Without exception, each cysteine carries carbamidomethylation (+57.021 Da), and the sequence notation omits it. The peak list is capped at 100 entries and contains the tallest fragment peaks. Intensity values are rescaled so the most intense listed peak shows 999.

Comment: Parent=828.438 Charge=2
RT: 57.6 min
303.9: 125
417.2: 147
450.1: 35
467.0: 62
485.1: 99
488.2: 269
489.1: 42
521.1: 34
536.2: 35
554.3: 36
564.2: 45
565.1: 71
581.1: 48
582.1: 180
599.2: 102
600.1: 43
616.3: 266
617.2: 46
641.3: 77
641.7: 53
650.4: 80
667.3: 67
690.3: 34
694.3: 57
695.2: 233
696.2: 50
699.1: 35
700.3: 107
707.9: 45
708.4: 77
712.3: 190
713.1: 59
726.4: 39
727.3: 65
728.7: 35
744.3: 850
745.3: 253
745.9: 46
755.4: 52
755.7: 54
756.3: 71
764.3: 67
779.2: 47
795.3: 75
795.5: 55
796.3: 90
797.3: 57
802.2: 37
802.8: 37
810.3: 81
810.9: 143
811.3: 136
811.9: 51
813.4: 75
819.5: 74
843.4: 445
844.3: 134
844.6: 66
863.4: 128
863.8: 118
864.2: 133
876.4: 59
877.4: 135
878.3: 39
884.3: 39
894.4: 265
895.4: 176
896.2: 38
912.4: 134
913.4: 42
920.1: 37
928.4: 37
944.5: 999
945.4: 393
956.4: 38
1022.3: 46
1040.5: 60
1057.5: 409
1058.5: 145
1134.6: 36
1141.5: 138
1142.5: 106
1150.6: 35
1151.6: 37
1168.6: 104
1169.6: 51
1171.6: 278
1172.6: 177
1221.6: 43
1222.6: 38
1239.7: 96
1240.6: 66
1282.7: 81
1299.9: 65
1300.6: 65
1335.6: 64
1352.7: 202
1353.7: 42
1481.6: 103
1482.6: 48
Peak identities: 417.2 (y3), 485.1 (b5), 488.2 (y4), 489.1 (y4 M+1), 581.1 (b6-H2O), 582.1 (b6-NH3), 599.2 (b6), 600.1 (b6 M+1), 616.3 (y5), 617.2 (y5 M+1), 650.4 (y11^2), 694.3 (b7-H2O), 695.2 (b7-NH3), 696.2 (b7-NH3 M+1), 707.9 (y12^2), 712.3 (b7), 713.1 (b7 M+1), 727.3 (y6-NH3), 744.3 (y6), 745.3 (y6 M+1), 795.3 (b8-H2O), 796.3 (b8-NH3), 797.3 (b8-NH3 M+1), 813.4 (b8), 843.4 (y7), 844.3 (y7 M+1), 894.4 (b9-H2O), 912.4 (b9), 913.4 (b9 M+1), 944.5 (y8), 945.4 (y8 M+1), 1057.5 (y9), 1058.5 (y9 M+1), 1168.6 (b11), 1169.6 (b11 M+1), 1171.6 (y10), 1172.6 (y10 M+1), 1221.6 (b12-H2O), 1239.7 (b12), 1240.6 (b12 M+1), 1282.7 (y11-NH3), 1335.6 (b13-NH3), 1352.7 (b13), 1353.7 (b13 M+1), 1481.6 (b14), 1482.6 (b14 M+1)
Peptide candidates:
1) AGLDQNLTVQQAIER (0.99)
Modifications: none | Precursor neutral mass: 1654.861 Da | Stretches of unproven order: A1-L3

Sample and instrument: Material from Rhizobium cf. leguminosarum was analysed. Sample conditions: material: whole cell lysate; treatment: sulfoquinovose. The proteins were cleaved with trypsin. Spectra were acquired by CID fragmentation; the instrument was LTQ Orbitrap Elite. Expect fragment mass errors of up to 0.5 m/z.